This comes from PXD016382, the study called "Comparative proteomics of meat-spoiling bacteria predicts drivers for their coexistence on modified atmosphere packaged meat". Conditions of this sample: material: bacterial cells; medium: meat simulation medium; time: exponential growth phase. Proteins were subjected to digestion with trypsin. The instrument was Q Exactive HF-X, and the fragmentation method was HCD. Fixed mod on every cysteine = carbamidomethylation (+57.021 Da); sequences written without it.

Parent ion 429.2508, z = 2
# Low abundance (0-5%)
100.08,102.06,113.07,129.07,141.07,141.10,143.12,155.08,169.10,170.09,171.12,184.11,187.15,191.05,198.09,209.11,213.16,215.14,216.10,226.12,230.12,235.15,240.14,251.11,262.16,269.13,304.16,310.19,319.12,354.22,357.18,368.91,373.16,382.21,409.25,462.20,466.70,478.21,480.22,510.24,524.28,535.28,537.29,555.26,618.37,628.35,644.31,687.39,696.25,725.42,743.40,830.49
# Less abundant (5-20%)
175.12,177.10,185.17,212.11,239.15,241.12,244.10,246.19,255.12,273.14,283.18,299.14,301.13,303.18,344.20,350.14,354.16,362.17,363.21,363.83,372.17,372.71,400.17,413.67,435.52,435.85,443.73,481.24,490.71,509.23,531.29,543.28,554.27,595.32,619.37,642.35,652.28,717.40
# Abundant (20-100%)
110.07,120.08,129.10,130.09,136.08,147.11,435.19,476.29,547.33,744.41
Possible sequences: {"IGS(-h2o)AAITSR": "90%"}
Molecular formula: C36H64N12O12; Mass error: +12.1 ppm; Bonds covered: 8 of 8; Protein's organism: Brochothrix thermosphacta; Order taken from the database: none
Ions assigned:
  143.12 a2+
  171.12 b2+
  175.12 y1+
  240.14 b3+
  262.16 y2+
  344.20 y7++
  354.22 a5+
  363.21 y3+
  372.71 y8++
  382.21 b5+
  476.29 y4+
  547.33 y5+
  618.37 y6+
  687.39 y7+
  744.41 y8+